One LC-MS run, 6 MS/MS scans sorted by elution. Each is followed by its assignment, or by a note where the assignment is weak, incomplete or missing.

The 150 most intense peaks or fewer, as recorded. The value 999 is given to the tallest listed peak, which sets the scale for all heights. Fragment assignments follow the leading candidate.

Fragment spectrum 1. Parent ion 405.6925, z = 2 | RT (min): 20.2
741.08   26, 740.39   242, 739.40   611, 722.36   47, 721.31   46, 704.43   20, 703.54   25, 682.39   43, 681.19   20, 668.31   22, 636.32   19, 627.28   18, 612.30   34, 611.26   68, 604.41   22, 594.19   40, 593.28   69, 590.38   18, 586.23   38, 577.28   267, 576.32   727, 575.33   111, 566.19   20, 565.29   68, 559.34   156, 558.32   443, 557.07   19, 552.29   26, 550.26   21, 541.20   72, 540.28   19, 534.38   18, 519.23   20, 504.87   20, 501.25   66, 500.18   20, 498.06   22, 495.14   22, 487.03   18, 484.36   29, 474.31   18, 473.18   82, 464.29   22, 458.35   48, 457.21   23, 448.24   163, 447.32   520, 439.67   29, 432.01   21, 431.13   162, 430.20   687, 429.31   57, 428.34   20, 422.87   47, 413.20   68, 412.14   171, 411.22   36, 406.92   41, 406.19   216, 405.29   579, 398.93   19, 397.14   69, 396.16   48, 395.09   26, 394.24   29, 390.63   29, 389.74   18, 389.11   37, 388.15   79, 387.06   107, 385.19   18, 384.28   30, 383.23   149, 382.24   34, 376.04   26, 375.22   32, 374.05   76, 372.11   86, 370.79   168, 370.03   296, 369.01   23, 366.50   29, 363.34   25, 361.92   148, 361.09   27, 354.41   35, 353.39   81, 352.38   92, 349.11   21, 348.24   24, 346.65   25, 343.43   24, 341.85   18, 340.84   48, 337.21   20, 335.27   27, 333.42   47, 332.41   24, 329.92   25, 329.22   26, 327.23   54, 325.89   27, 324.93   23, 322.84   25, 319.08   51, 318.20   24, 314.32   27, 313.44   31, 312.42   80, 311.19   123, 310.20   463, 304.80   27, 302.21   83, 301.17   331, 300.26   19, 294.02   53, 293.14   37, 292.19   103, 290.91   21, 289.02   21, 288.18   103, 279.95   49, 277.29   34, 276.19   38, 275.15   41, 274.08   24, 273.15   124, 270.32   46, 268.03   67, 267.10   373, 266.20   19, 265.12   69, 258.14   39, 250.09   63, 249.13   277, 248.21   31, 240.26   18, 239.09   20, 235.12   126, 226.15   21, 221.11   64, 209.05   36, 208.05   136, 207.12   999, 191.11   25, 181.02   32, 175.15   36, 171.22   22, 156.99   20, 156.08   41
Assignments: nothing assigned
Possible sequences: no peptide assigned
Measured neutral mass: 809.370 Da

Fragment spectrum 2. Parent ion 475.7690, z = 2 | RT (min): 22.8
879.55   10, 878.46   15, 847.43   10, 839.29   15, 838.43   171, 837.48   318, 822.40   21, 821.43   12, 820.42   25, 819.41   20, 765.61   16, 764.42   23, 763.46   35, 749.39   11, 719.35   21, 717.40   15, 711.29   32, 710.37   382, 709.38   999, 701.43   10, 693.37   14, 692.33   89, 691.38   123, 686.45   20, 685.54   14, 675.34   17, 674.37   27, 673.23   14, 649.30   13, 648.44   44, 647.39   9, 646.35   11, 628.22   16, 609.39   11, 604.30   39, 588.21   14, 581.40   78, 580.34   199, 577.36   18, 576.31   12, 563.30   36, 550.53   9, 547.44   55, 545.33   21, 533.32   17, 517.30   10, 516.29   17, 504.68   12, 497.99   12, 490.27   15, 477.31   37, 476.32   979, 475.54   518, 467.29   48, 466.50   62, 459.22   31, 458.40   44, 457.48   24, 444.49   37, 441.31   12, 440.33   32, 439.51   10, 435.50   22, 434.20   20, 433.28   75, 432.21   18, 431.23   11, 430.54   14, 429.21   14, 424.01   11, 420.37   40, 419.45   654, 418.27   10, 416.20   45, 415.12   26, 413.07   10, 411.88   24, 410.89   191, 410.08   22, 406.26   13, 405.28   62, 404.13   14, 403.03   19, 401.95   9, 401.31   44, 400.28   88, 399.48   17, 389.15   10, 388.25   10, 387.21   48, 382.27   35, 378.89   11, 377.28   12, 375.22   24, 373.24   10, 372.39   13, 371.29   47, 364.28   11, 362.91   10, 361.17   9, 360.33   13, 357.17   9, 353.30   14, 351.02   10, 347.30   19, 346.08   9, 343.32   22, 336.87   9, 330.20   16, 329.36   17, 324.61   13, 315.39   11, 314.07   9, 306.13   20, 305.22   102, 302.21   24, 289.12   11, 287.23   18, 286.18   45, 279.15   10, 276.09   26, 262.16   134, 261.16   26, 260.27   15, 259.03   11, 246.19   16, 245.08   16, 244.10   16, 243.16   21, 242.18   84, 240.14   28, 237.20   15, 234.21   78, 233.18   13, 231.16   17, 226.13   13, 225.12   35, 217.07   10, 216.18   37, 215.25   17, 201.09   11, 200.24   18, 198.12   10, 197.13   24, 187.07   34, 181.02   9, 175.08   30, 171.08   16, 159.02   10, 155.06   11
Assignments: 234.21 = y(2) +SK, 305.22 = y(3) +A, 433.28 = y(4) +Q, 580.34 = y(5) +F, 709.38 = y(6) +E, 837.48 = y(7) +K, 419.45 = y(7)^2, 242.18 = b(2) +IK, 371.29 = b(3) +E, 216.18 = y(2)-H2O, 416.20 = y(4)-NH3, 563.30 = y(5)-NH3, 691.38 = y(6)-H2O, 819.41 = y(7)-H2O, 820.42 = y(7)-NH3, 225.12 = b(2)-NH3, 343.32 = a(3), 372.39 = b(3) 13C, 434.20 = y(4) 13C, 581.40 = y(5) 13C, 710.37 = y(6) 13C, 821.43 = y(7)-NH3 13C, 838.43 = y(7) 13C
Possible sequences:
  IKEFQASK: confident
Formula: C43H71N11O13 | Theoretical neutral mass: 949.5233 Da | Intensity explained: 45% | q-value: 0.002 | Measured neutral mass: 949.523 Da | Order not fixed by the main ion series: S7-K8

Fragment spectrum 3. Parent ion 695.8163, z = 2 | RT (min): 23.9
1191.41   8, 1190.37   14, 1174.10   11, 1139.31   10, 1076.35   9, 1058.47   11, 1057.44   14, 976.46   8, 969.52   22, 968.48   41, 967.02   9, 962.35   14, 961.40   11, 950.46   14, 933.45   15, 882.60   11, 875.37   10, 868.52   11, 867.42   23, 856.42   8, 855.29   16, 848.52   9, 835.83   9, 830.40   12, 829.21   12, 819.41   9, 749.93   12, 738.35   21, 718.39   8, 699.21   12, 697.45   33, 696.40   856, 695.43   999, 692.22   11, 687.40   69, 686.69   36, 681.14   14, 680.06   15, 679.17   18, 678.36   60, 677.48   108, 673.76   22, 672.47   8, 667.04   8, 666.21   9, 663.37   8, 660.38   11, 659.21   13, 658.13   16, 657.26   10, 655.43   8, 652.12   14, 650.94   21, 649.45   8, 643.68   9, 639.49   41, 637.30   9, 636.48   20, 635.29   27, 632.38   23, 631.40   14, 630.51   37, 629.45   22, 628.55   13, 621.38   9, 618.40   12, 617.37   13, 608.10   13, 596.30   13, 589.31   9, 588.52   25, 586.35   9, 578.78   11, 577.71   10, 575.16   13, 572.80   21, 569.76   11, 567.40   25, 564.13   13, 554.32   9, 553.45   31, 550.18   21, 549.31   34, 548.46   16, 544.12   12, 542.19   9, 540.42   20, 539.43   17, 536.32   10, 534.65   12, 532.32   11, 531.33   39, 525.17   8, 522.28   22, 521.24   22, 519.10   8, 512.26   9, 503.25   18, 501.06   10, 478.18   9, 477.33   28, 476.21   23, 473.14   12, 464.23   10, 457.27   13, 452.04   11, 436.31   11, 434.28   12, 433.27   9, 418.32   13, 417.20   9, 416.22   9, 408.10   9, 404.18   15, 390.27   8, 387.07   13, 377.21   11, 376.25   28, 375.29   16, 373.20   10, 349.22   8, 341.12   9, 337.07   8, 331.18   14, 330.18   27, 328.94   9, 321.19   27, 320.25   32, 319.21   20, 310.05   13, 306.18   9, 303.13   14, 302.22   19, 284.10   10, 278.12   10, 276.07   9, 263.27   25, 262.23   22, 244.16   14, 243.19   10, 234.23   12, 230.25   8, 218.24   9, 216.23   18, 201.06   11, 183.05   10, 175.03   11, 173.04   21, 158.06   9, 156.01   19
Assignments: nothing assigned
Possible sequences: no reliable match
Measured neutral mass: 1389.618 Da

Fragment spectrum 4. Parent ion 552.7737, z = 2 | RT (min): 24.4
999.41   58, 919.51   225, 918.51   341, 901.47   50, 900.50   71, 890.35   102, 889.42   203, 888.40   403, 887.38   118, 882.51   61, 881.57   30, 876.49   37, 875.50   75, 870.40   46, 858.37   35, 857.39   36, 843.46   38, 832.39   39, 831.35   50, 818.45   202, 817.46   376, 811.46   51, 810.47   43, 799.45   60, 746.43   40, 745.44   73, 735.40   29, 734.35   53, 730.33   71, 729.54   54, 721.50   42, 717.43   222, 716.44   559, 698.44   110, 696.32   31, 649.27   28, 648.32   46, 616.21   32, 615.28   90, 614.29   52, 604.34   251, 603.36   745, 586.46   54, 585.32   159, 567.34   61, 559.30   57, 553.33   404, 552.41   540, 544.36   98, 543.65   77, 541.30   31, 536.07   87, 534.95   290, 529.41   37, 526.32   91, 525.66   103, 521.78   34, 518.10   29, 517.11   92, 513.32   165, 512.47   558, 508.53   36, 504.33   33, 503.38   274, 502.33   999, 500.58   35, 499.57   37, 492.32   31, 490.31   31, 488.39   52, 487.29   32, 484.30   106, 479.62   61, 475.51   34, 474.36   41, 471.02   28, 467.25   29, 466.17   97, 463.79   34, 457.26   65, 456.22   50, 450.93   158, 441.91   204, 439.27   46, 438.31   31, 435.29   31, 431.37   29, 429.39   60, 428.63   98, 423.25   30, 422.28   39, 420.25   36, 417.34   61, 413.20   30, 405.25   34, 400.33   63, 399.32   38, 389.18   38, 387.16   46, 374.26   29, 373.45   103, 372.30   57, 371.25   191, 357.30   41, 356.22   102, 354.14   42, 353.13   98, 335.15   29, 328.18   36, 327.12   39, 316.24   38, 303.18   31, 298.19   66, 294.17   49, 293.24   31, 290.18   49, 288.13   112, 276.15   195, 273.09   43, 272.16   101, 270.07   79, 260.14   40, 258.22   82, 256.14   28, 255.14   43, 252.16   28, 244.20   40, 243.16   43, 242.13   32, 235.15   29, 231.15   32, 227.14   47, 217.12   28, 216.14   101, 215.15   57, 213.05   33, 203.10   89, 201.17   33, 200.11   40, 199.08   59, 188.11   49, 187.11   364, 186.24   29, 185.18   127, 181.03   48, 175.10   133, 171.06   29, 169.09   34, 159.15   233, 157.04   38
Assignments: 276.15 = y(2) +EK, 405.25 = y(3) +E, 603.36 = y(5) +TP, 716.44 = y(6) +L, 817.46 = y(7) +T, 918.51 = y(8) +T, 187.11 = b(2) +GE, 288.13 = b(3) +T, 389.18 = b(4) +T, 258.22 = y(2)-H2O, 698.44 = y(6)-H2O, 799.45 = y(7)-H2O, 900.50 = y(8)-H2O, 169.09 = b(2)-H2O, 371.25 = b(4)-H2O, 811.46 = b(8)-H2O, 159.15 = a(2), 260.14 = a(3), 484.30 = b(5)-H2O or y(4)-H2O, 502.33 = y(4) or b(5), 585.32 = b(6)-H2O or y(5)-H2O, 372.30 = b(4)-H2O 13C, 604.34 = y(5) 13C, 717.43 = y(6) 13C, 818.45 = y(7) 13C, 919.51 = y(8) 13C
Possible sequences:
  GETTLTPEEK: fairly confident
Formula: C46H77N11O20 | Theoretical neutral mass: 1103.5346 Da | Intensity explained: 39% | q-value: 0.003 | Measured neutral mass: 1103.533 Da | Order not fixed by the main ion series: G1-E2, T6-P7, E9-K10

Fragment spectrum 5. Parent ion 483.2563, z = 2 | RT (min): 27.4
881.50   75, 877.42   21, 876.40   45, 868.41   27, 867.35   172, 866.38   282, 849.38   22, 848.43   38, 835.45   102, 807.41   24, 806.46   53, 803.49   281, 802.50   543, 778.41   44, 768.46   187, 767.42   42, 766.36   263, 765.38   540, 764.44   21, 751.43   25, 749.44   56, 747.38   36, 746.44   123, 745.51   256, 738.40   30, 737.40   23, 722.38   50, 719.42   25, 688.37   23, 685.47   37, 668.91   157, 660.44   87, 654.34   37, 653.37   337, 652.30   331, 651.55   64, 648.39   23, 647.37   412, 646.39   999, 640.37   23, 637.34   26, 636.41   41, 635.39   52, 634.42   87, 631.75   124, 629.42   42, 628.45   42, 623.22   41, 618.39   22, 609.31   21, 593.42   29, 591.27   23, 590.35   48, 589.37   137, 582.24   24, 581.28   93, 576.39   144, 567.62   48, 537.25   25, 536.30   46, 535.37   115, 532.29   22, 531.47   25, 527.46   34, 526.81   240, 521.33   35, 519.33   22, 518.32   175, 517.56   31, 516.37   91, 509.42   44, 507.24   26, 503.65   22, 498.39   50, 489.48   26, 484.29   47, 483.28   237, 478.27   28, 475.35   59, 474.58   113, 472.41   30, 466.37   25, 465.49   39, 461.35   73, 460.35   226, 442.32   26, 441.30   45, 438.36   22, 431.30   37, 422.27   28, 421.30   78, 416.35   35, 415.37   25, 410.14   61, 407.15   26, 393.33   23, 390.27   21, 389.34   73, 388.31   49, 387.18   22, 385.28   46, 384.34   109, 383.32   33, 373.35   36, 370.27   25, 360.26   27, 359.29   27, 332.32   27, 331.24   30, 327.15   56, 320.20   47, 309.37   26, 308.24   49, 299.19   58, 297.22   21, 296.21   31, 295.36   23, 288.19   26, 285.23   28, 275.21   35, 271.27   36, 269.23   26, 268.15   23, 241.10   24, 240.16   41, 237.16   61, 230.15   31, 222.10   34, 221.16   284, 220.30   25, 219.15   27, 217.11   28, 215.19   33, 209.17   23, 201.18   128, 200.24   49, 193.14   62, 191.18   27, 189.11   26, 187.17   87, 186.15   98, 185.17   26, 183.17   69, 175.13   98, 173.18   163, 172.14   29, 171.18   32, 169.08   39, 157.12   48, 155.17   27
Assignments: 175.13 = y(1) +R, 288.19 = y(2) +I, 389.34 = y(3) +T, 460.35 = y(4) +A, 589.37 = y(5) +E, 646.39 = y(6) +G, 745.51 = y(7) +V, 802.50 = y(8) +G, 221.16 = b(2) +YG, 320.20 = b(3) +V, 660.44 = b(7)-H2O, 193.14 = a(2), 474.58 = p-H2O^2, 390.27 = y(3) 13C, 461.35 = y(4) 13C, 590.35 = y(5) 13C, 647.37 = y(6) 13C, 746.44 = y(7) 13C, 803.49 = y(8) 13C
Possible sequences:
  YGVGEATIR: fairly confident
Formula: C42H68N12O14 | Theoretical neutral mass: 964.4978 Da | Intensity explained: 33% | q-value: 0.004 | Measured neutral mass: 964.498 Da | Order not fixed by the main ion series: none

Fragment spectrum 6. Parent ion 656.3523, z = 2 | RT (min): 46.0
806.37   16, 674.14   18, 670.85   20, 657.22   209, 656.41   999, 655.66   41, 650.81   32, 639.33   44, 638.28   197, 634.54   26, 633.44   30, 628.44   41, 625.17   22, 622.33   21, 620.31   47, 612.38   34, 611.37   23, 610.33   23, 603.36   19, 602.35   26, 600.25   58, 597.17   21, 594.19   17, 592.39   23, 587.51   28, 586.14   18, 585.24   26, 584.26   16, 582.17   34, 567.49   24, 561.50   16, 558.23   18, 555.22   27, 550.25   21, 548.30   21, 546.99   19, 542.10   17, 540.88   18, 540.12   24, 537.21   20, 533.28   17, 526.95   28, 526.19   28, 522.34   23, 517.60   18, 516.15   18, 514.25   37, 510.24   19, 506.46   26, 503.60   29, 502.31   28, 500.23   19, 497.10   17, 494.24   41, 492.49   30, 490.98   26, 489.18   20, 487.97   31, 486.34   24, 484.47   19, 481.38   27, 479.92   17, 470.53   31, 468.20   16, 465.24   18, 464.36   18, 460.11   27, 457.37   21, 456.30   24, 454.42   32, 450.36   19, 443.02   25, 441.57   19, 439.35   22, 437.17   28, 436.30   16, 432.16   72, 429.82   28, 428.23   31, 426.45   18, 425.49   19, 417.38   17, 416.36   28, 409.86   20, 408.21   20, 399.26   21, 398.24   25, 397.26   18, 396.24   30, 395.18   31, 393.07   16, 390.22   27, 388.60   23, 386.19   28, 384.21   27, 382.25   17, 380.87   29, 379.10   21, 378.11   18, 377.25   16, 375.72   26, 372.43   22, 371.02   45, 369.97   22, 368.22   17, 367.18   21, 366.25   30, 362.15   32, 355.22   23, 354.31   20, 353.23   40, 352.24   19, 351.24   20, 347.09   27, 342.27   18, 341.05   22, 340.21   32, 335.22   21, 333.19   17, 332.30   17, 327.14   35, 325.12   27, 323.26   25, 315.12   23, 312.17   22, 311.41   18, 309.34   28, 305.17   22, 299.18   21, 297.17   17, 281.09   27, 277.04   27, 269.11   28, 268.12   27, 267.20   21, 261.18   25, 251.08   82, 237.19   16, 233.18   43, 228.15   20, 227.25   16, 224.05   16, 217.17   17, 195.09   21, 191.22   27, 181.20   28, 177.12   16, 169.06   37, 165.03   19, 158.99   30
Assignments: nothing assigned
Possible sequences: no peptide assigned
Measured neutral mass: 1310.690 Da

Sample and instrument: Protein cleavage by trypsin. MS2 spectra: HCD, acquired on Orbitrap Fusion Lumos. Fragment tolerance: 0.5 m/z.